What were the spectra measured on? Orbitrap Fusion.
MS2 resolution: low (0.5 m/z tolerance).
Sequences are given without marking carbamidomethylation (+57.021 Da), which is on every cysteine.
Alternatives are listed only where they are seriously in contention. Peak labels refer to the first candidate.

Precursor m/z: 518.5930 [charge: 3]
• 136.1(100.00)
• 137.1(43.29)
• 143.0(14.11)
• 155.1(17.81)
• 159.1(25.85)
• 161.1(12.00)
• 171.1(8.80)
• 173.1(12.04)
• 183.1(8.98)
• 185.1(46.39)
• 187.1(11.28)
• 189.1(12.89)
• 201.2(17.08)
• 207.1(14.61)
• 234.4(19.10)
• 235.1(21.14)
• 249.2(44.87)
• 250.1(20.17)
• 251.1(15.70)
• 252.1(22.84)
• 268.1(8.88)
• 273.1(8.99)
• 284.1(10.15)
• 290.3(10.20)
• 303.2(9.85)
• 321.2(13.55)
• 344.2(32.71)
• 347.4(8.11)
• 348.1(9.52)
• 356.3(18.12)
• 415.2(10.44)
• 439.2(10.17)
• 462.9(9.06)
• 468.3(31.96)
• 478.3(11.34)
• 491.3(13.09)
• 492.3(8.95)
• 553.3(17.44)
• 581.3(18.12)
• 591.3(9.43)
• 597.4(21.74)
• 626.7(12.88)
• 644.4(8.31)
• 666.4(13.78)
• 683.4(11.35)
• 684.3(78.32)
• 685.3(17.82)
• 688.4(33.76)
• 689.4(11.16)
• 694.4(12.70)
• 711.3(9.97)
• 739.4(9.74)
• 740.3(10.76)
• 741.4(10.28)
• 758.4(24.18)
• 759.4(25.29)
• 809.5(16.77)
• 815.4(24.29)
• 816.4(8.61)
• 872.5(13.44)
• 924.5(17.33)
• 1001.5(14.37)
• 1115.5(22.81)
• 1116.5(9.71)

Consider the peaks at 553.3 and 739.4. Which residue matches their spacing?
The gap is 186.1, which matches tryptophan (W), residue mass 186.1.

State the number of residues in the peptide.
Its length is 12 residues.

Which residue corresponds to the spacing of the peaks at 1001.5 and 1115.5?
The step is 114.0; asparagine (N) has residue mass 114.0 and matches it.

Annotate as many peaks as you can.
- 185.1: y1
- 321.2: y2
- 468.3: y3
- 597.4: y4
- 684.3: y5
- 815.4: y6
- 1001.5: y7
- 1115.5: y8
- 683.4: y10²⁺
- 189.1: b2
- 439.2: b4
- 553.3: b5
- 739.4: b6
- 303.2: y2-H2O
- 666.4: y5-H2O
- 284.1: b3-H2O
- 161.1: a2 or y2²⁺
- 159.1: immonium W
- 816.4: y6 isotope
- 1116.5: y8 isotope

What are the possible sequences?
- STLHNWMSEFK[Label:13C(6)15N(2)]R[Label:13C(6)15N(4)]	99%